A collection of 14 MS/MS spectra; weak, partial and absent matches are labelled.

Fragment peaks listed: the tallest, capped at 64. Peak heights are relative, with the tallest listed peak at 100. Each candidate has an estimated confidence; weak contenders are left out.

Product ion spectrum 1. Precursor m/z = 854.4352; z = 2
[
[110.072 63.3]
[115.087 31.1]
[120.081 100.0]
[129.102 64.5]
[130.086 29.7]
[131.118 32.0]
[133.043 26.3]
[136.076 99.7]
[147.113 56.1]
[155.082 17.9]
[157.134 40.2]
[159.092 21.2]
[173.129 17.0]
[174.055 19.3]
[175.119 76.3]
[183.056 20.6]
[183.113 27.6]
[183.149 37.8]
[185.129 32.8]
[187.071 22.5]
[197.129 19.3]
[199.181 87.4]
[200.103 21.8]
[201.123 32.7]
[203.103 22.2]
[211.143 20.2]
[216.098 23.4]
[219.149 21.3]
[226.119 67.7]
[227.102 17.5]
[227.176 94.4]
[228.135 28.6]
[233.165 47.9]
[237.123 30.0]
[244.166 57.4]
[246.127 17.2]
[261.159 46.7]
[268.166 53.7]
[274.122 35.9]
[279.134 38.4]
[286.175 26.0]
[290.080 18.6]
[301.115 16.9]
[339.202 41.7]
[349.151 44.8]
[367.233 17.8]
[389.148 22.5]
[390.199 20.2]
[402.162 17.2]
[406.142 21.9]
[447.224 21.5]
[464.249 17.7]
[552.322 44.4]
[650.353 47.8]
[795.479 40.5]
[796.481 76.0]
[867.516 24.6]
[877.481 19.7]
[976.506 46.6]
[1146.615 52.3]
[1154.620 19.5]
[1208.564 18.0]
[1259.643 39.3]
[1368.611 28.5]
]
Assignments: 129.102 y1-18, 130.086 y1-17, 133.043 imm. C(cam), 147.113 y1, 159.092 imm. W, 199.181 a2, 227.176 b2, 447.224 y3-17, 464.249 y3, 650.353 y5, 877.481 y8, 1208.564 y11, 1368.611 y12
Peptide call: LLIC[Carbamidomethyl]EDSGAVSVW[Dioxidation]VK
Est. probability: 0.90
PTMs: carbamidomethylation on C4 and dioxidation on W13
Molecular formula: C75H122N18O25S
Share of listed intensity explained: 23%
Order not shown by the fragments: E5-S7, G8-V10, S11-V12, W13-V14

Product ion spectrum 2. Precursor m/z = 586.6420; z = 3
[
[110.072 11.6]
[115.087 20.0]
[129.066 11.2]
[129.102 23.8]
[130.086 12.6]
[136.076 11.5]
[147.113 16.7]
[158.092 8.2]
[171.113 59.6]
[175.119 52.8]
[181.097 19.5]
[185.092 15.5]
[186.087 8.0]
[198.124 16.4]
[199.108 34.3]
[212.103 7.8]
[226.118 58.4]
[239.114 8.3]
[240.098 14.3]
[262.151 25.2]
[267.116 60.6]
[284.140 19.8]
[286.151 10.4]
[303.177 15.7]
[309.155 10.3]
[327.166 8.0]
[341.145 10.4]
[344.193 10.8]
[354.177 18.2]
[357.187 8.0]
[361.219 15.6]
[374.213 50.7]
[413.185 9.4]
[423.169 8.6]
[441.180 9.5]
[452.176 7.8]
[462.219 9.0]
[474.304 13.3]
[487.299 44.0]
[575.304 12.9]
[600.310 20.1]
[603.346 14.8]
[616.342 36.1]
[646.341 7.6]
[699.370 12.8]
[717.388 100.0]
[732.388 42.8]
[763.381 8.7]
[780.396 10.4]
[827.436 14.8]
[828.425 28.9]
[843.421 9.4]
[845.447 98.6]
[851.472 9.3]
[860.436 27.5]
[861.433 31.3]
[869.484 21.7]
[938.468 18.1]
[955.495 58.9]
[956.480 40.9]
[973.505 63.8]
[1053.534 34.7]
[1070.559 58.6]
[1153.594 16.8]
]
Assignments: 129.102 y1-18, 130.086 y1-17, 147.113 y1, 286.151 b2, 462.219 y4, 575.304 y5, 600.310 b5, 763.381 y7, 780.396 b7-18, 860.436 y8, 861.433 y8+i
Peptide call: REEGKPTVPSTIGEEK isolated at M+1
Est. probability: 0.90
PTMs: none
Molecular formula: C74H125N21O28
Share of listed intensity explained: 12%
Protein match: hydroxyacylglutathione hydrolase (SFRICE_003789, A0A2H1VKF1)
Taxon: Spodoptera frugiperda
Order not shown by the fragments: R1-E2, E3-K5, P6-V8, S10-T11, G13-E15

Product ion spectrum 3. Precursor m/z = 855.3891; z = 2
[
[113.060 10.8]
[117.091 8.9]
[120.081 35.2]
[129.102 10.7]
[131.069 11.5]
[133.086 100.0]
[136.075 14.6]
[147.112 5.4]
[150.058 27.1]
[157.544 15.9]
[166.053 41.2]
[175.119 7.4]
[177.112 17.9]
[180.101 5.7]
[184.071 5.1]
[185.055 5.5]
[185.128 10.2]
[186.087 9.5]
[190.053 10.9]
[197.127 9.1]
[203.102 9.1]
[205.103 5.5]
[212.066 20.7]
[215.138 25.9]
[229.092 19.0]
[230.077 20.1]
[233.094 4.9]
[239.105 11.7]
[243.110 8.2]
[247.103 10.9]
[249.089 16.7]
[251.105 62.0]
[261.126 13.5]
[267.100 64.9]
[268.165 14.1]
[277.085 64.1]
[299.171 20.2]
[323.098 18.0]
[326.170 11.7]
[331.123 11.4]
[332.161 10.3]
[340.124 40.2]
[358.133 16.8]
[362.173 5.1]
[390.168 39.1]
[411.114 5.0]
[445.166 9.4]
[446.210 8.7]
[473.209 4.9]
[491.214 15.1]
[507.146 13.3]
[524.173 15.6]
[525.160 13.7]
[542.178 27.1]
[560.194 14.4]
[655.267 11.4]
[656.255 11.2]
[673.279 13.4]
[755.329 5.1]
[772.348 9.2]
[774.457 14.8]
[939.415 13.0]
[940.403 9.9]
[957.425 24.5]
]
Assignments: 166.053 y1, 203.102 y2-64, 212.066 b2-18, 230.077 b2, 249.089 y2-18, 267.100 y2, 299.171 internal NAI, 331.123 internal N[Deamidated]QS, 340.124 b3-18, 358.133 b3, 362.173 y3-18, 445.166 b4, 491.214 y4-18, 542.178 b5-18, 560.194 b5, 655.267 b6-18, 656.255 b6-17, 673.279 b6, 772.348 b7, 939.415 b9-18, 940.403 b9-17, 957.425 b9
Peptide call: NN[Deamidated]QSDIVNAIMELTM[Oxidation]
Est. probability: 0.45
Lower-ranked matches: N[Deamidated]NQSDIVNAIMELTM[Oxidation], probability 0.30; NNQ[Deamidated]SDIVNAIMELTM[Oxidation], probability 0.20

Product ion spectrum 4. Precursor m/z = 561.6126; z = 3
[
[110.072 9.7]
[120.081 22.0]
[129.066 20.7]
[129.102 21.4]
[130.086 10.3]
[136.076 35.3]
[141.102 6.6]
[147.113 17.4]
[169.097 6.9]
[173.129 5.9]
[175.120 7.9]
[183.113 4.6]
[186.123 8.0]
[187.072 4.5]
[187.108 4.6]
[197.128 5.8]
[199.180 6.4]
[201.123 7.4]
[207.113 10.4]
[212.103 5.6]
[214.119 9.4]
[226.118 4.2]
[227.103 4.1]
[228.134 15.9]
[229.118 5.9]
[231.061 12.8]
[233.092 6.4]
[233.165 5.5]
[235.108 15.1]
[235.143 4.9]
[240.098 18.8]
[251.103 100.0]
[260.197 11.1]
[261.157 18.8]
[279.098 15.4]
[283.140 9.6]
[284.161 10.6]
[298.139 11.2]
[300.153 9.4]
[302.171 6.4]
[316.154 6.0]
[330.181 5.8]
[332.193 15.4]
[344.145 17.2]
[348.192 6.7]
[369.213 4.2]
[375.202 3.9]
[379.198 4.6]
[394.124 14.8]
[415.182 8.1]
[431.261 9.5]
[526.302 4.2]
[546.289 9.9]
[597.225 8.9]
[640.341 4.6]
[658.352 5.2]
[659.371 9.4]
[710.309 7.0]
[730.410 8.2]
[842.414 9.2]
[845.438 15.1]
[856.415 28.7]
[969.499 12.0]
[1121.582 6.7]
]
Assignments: 110.072 imm. H, 129.102 y1-18, 130.086 y1-17, 147.113 y1, 240.098 b2-18, 260.197 y2, 526.302 y4, 640.341 y5, 856.415 y7, 969.499 y8
Peptide call: EQIN[Deamidated]DLISENHELK
Est. probability: 0.85
PTMs: deamidation on N4
Molecular formula: C71H115N19O28
Share of listed intensity explained: 19%
Order not shown by the fragments: E1-L6, S8-E9, H11-E12

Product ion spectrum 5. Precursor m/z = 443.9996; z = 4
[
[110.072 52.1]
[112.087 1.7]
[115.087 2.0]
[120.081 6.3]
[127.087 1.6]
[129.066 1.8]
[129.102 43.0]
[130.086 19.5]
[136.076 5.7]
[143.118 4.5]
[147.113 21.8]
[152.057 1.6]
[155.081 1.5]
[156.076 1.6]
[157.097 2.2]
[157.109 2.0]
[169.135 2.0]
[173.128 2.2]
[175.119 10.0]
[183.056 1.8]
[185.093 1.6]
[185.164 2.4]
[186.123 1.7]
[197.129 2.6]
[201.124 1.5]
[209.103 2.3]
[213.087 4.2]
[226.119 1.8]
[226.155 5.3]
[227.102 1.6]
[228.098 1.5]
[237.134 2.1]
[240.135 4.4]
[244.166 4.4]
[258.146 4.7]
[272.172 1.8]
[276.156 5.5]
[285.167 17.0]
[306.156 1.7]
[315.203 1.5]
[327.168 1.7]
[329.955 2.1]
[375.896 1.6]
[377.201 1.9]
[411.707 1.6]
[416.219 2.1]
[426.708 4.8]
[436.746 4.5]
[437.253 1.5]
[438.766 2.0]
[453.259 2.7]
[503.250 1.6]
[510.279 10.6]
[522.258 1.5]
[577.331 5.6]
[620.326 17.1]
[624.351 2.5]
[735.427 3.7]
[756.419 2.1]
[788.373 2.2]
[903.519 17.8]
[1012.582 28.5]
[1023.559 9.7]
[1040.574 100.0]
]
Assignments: 110.072 imm. H, 112.087 imm. R-17, 127.087 internal GP-28, 129.066 internal AG, 129.102 y1-18, 130.086 y1-17, 147.113 y1, 155.081 internal GP, 209.103 y4-17^2, 226.119 internal QP, 226.155 internal PK, 258.146 y2-18, 276.156 y2, 285.167 b2, 306.156 internal PAH, 377.201 y3, 416.219 y4-18, 437.253 internal HIVS, 453.259 b4, 503.250 y5-18, 510.279 b5, 577.331 b11^2, 620.326 y6, 735.427 b7, 903.519 b9, 1012.582 a10, 1023.559 b10-17, 1040.574 b10
Peptide call: RQPAGPKPAHIVSGTEK
Est. probability: 0.99
PTMs: none
Molecular formula: C77H129N25O23
Share of listed intensity explained: 79%
Order not shown by the fragments: R1-Q2, P3-A4, P6-K7, P8-A9, V12-G14

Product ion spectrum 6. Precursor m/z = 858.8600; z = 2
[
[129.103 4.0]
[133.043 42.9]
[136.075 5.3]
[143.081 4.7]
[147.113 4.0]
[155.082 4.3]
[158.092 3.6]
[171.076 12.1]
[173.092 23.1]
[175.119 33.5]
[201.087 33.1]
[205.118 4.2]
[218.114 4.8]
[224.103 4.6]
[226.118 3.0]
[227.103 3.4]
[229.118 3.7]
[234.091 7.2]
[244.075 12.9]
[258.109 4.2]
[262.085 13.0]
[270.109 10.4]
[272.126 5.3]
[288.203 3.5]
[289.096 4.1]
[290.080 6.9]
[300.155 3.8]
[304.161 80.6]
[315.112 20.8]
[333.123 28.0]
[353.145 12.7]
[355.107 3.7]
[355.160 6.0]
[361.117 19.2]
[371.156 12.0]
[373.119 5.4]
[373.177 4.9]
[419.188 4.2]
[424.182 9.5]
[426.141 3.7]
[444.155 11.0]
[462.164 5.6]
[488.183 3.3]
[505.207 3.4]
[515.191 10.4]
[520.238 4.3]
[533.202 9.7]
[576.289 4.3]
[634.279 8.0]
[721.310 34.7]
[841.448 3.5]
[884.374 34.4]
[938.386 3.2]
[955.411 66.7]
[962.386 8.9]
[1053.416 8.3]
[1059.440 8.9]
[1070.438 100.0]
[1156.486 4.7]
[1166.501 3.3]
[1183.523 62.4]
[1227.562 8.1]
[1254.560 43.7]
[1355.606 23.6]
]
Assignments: 133.043 imm. C(cam), 136.075 imm. Y, 158.092 y1-17, 173.092 a2, 175.119 y1, 201.087 b2, 229.118 internal ID, 234.091 internal C[Carbamidomethyl]T-28, 244.075 internal C[Carbamidomethyl]T-18, 262.085 internal C[Carbamidomethyl]T, 290.080 internal EC[Carbamidomethyl], 300.155 internal AID, 304.161 y2, 333.123 a3, 361.117 b3, 419.188 y3, 444.155 b4-18, 462.164 b4, 505.207 a5, 515.191 b5-18, 520.238 y4, 533.202 b5, 634.279 y5, 721.310 y6, 884.374 y7, 938.386 y8-17, 955.411 y8, 1053.416 y9-17, 1070.438 y9, 1166.501 y10-17, 1183.523 y10, 1254.560 y11, 1355.606 y12
Peptide call: AEC[Carbamidomethyl]TAIDAYSNTDER isolated at M+1
Est. probability: 0.99
PTMs: carbamidomethylation on C3
Molecular formula: C68H106N20O30S
Share of listed intensity explained: 79%
Order not shown by the fragments: A1-E2

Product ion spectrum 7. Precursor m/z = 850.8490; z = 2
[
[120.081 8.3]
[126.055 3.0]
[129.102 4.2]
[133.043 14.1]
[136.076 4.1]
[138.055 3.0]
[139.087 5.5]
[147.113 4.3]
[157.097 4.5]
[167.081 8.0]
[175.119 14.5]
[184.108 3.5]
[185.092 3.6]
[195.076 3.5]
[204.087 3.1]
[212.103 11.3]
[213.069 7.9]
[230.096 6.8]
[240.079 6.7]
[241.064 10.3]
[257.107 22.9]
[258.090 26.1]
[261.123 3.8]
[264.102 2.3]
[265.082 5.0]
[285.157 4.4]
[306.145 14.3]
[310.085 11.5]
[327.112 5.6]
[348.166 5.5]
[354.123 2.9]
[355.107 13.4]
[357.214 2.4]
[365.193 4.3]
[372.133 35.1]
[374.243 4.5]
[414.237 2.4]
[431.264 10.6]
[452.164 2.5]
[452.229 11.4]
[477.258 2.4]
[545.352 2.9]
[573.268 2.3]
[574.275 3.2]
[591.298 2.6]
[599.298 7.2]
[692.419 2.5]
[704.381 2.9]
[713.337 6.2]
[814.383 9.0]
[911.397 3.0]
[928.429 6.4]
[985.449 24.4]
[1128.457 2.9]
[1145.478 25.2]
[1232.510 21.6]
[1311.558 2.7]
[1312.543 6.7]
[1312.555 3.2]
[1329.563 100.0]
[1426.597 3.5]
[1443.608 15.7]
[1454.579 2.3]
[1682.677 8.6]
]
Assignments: 120.081 imm. F, 133.043 a1, 157.097 internal PS-28, 167.081 internal PS-18, 175.119 y1, 184.108 internal PN-28, 185.092 internal PS, 212.103 internal PN, 230.096 a2, 240.079 b2-18, 258.090 b2, 348.166 y2-17, 354.123 b3-18, 355.107 b3-17, 365.193 y2, 372.133 b3, 452.164 b4-17, 452.229 y3, 599.298 y4, 713.337 y5, 814.383 y6, 911.397 y7-17, 928.429 y7, 985.449 y8, 1128.457 y9-17, 1145.478 y9, 1232.510 y10, 1311.558 y11-18, 1312.543 y11-17, 1312.555 y11-18+i, 1329.563 y11, 1443.608 y12
Peptide call: C[Carbamidomethyl]PNPSC[Carbamidomethyl]GNTNFSW[Trp->Kynurenin]R
Est. probability: 0.90
PTMs: carbamidomethylation on C1, carbamidomethylation on C6 and oxidation to kynurenine on W13
Molecular formula: C69H101N23O24S2
Share of listed intensity explained: 71%
Order not shown by the fragments: C1-P2

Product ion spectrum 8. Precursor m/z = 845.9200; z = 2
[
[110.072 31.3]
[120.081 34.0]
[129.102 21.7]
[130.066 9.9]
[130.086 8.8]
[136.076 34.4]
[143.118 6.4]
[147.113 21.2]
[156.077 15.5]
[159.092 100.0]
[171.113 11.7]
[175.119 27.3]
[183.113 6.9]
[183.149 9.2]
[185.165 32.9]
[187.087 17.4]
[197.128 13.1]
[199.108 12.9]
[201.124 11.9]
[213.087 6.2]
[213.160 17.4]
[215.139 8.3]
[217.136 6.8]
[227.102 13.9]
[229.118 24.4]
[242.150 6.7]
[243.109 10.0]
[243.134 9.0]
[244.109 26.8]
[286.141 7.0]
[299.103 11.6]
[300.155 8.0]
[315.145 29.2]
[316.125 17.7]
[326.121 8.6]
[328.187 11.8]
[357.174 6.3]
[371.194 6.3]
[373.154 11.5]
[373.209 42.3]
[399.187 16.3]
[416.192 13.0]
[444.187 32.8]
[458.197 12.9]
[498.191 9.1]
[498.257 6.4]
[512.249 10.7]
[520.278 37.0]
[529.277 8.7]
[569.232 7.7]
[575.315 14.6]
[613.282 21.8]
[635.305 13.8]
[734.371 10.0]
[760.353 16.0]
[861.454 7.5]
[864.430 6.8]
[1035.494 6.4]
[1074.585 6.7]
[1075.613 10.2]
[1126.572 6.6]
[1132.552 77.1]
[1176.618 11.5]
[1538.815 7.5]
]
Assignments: 120.081 imm. F, 129.102 y1-18, 130.086 y1-17, 147.113 y1, 159.092 imm. W, 300.155 internal AEV, 315.145 b3, 373.154 internal GWE, 373.209 y3, 399.187 internal PTAE, 416.192 a4, 444.187 b4, 498.257 internal PTAEV, 520.278 y4, 613.282 internal PTAEVD, 635.305 y5, 734.371 y6, 1035.494 y9, 1132.552 y10
Peptide call: AGWELPTAEVDFPEK isolated at M+2
Est. probability: 0.90
PTMs: none
Molecular formula: C78H113N17O25
Share of listed intensity explained: 47%
Protein match: RNA helicase (LOC118275053, A0A9R0DTR4)
Taxon: Spodoptera frugiperda
Order not shown by the fragments: A1-W3, T7-E9, P13-E14

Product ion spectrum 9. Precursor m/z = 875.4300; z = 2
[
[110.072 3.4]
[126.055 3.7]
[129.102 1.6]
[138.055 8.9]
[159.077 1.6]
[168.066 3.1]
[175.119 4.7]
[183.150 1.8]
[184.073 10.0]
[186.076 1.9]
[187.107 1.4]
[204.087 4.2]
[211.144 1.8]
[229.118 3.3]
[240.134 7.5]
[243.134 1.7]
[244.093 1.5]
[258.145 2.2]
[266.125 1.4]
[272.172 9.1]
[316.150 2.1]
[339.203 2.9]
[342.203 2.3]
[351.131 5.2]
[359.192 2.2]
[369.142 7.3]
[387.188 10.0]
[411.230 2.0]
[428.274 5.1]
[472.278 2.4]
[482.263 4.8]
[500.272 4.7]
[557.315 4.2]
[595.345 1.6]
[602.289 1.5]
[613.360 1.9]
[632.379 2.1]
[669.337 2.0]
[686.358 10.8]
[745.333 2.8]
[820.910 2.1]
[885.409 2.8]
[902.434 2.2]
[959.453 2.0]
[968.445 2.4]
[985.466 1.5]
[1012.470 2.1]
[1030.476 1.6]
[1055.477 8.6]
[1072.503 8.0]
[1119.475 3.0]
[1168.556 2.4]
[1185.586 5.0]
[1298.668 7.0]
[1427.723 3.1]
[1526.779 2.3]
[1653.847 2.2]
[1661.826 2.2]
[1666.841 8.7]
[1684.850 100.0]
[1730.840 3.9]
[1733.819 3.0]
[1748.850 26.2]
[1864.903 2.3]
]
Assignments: 159.077 b2, 175.119 y1, 240.134 b3-18, 258.145 b3, 272.172 y2, 316.150 internal SVE, 342.203 internal VEL, 359.192 a4, 387.188 b4, 428.274 y3, 472.278 a5, 482.263 b5-18, 500.272 b5, 557.315 y4, 595.345 b6-18, 613.360 b6, 669.337 y5-17, 686.358 y5, 885.409 y7-17, 902.434 y7, 985.466 y8-64, 1072.503 y9-64, 1119.475 y9-17, 1185.586 y10-64, 1298.668 y11-64, 1427.723 y12-64, 1526.779 y13-64, 1748.850 parent
Peptide call: ASVELLSM[Oxidation]TDEERPR isolated at M+1
Est. probability: 0.99
PTMs: oxidation on M8
Molecular formula: C71H121N21O28S
Share of listed intensity explained: 39%
Order not shown by the fragments: A1-S2, S7-M8, T9-D10

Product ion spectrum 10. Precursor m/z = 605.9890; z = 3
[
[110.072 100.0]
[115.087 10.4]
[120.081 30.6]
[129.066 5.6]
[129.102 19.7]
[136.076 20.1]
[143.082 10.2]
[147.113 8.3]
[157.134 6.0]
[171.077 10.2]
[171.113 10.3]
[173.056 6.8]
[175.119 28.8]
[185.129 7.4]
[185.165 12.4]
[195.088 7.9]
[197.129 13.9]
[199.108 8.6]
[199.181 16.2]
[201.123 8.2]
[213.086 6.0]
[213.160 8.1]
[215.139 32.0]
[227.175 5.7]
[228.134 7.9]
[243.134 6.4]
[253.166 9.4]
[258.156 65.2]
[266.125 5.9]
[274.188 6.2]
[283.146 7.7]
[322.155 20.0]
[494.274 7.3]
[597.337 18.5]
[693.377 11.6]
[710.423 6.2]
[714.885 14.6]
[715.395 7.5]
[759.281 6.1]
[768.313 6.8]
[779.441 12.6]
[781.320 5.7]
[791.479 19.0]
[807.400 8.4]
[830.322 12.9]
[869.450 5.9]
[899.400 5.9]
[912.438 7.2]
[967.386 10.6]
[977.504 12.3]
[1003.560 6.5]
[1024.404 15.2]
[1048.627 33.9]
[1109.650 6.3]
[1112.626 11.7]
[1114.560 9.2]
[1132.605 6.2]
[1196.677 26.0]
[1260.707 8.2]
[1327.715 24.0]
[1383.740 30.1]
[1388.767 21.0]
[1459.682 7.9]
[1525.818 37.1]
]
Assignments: 171.077 b2-18, 175.119 y1, 714.885 y13^2, 1109.650 y10, 1196.677 y11, 1327.715 y12, 1525.818 y14
Peptide call: TSTPTMSSISLPRPPSR isolated at M+1
Est. probability: 0.80

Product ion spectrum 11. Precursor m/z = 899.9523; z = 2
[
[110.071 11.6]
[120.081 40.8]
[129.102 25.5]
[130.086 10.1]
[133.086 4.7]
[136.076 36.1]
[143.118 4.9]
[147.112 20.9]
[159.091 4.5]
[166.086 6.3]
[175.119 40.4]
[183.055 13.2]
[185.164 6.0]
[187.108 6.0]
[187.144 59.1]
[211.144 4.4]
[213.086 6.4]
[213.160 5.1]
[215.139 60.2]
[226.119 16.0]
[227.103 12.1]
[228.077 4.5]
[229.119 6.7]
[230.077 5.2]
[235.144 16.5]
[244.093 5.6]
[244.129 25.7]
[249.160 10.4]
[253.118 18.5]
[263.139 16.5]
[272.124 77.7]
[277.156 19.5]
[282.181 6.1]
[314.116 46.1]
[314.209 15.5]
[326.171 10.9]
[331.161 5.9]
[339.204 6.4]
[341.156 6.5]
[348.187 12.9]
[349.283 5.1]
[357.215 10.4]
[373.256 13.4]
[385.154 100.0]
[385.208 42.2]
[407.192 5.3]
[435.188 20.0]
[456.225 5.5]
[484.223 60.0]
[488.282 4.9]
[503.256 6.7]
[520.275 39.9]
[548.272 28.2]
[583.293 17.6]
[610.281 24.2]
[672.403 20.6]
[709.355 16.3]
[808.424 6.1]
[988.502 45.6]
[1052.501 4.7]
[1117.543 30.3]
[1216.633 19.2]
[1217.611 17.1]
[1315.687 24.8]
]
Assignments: 175.119 y1, 244.093 internal EGG, 314.116 b3, 373.256 y3, 385.154 b4, 385.208 internal VVEG, 456.225 a5, 484.223 b5, 488.282 y4, 583.293 b6, 672.403 y6, 988.502 y10, 1117.543 y11, 1315.687 y13
Peptide call: C[Pyro-carbamidomethyl]VAAVVVEGGSDALDVVR
Est. probability: 0.70

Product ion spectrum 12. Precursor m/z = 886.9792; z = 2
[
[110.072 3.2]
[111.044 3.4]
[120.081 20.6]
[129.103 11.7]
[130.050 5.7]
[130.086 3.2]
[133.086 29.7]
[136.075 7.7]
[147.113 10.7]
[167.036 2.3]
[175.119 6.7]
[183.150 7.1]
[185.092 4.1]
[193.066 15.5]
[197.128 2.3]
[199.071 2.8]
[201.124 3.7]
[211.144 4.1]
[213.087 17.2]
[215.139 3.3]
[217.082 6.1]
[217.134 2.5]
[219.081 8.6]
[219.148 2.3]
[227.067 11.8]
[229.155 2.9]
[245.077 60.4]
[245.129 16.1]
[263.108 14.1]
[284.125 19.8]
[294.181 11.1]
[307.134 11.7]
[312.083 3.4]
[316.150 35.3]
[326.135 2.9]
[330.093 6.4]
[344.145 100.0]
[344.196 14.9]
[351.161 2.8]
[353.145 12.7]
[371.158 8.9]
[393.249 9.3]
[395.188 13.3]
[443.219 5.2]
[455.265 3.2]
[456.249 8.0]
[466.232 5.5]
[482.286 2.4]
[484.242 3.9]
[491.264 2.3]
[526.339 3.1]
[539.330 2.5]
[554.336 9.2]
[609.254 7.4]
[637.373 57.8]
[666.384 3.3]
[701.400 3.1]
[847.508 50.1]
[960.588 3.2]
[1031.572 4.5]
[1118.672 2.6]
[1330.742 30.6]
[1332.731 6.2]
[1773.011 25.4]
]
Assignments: 120.081 imm. F, 129.103 y1-18, 130.086 y1-17, 147.113 y1, 183.150 internal LP-28, 185.092 internal PD-28, 197.128 internal VP, 201.124 internal SL, 211.144 internal LP, 213.087 internal PD, 217.082 a2, 217.134 internal PF-28, 227.067 b2-18, 245.077 b2, 245.129 internal PF, 284.125 internal PDA, 294.181 y2, 316.150 a3, 326.135 b3-18, 344.145 b3, 344.196 internal PFV, 371.158 internal PDAS, 393.249 y3, 455.265 internal PLPF, 484.242 internal PDASL, 491.264 internal PFVF, 554.336 internal PLPFV, 637.373 y5, 701.400 internal PLPFVF, 847.508 y7, 960.588 y8, 1330.742 y12
Peptide call: [Formyl]-SEVVPDASLPLPFVFK
Est. probability: 0.85
Lower-ranked matches: S[Formyl]EVVPDASLPLPFVFK, probability 0.05
PTMs: formylation on the N-terminus
Molecular formula: C85H129N17O24
Share of listed intensity explained: 70%
Order not shown by the fragments: S1-E2, P5-S8, P10-L11, P12-F13

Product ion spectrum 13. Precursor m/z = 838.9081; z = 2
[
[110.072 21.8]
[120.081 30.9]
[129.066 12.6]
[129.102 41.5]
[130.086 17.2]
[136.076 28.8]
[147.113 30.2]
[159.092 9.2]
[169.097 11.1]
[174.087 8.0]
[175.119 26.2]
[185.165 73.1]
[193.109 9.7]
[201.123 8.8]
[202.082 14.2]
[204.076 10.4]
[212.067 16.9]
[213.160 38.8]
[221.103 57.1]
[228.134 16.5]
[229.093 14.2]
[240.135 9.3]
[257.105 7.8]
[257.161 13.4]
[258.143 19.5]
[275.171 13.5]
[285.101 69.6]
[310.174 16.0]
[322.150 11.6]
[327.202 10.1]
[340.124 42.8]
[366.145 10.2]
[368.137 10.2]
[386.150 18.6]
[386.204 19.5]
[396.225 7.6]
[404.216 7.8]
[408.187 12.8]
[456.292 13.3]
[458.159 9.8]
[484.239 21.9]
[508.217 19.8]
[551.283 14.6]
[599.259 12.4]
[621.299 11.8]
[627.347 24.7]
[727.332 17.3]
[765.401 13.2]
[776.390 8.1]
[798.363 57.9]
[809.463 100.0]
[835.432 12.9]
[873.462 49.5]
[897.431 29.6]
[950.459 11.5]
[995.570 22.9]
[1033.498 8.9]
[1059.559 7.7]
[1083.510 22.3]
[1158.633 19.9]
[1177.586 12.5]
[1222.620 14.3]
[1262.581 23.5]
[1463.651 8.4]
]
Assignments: 110.072 imm. H, 120.081 imm. F, 129.102 y1-18, 130.086 y1-17, 147.113 y1, 221.103 b2-64, 257.105 a2, 257.161 y2-18, 258.143 y2-17, 275.171 y2, 285.101 b2, 322.150 b3-64, 368.137 b3-18, 386.150 b3, 386.204 y3-18, 404.216 y3, 551.283 y4, 835.432 y7, 950.459 y8, 1177.586 y10
Peptide call: M[Oxidation]HTINLDGNLFEQK isolated at M+1
Est. probability: 0.99
PTMs: oxidation on M1
Molecular formula: C72H114N20O24S
Share of listed intensity explained: 32%
Protein match: Leucine-rich repeat-containing protein 57 (LOC118262458, A0A2H1WH15)
Taxon: Spodoptera frugiperda
Order not shown by the fragments: M1-H2, N5-L6, G8-L10

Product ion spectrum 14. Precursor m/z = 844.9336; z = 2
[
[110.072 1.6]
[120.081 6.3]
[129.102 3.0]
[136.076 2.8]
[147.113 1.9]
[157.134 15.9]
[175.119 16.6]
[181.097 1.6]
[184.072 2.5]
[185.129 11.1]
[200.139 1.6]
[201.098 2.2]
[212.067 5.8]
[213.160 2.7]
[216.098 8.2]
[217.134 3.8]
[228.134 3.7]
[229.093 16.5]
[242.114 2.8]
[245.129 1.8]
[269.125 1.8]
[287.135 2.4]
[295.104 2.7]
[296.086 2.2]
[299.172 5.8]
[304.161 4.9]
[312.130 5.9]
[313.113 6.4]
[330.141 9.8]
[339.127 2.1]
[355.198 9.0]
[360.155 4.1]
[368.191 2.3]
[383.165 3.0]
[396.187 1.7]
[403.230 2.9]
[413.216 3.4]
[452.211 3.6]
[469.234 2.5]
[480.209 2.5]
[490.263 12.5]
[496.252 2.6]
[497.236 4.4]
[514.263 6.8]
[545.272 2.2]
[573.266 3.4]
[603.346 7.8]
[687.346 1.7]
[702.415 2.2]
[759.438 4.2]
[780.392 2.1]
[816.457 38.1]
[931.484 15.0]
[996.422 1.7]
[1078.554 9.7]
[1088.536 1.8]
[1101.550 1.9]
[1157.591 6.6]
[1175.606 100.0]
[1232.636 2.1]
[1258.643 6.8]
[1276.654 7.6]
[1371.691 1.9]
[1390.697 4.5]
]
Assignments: 120.081 imm. F, 157.134 a2, 175.119 y1, 185.129 b2, 200.139 internal LN-28, 201.098 internal NN-28, 213.160 internal VI, 216.098 internal NT, 217.134 internal PF-28, 228.134 internal LN, 229.093 internal NN, 245.129 internal PF, 287.135 y2-17, 299.172 b3, 304.161 y2, 312.130 internal NNT-18, 330.141 internal NNT, 360.155 internal PFN[Deamidated], 396.187 b4-17, 403.230 y3, 413.216 b4, 490.263 y4, 496.252 b5-18, 497.236 b5-17, 514.263 b5, 573.266 internal PFN[Deamidated]GGV, 603.346 y5, 702.415 y6, 759.438 y7, 816.457 y8, 931.484 y9, 1078.554 y10, 1157.591 y11-18, 1175.606 y11, 1258.643 y12-18, 1276.654 y12, 1390.697 y13
Peptide call: ALNNTPFN[Deamidated]GGVISVER
Est. probability: 0.99
PTMs: deamidation on N8
Molecular formula: C73H117N21O25
Share of listed intensity explained: 83%
Protein match: RNA-binding protein 4.1 isoform X1 (LOC118275408, A0A2H1V535)
Taxon: Spodoptera frugiperda
Order not shown by the fragments: A1-L2

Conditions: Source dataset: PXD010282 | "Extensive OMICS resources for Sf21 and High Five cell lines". Organisms in this study: Spodoptera frugiperda and Trichoplusia ni. The peptides result from digestion with trypsin. Multiply charged fragments may be listed at their singly charged m/z, since the data were charge-deconvoluted.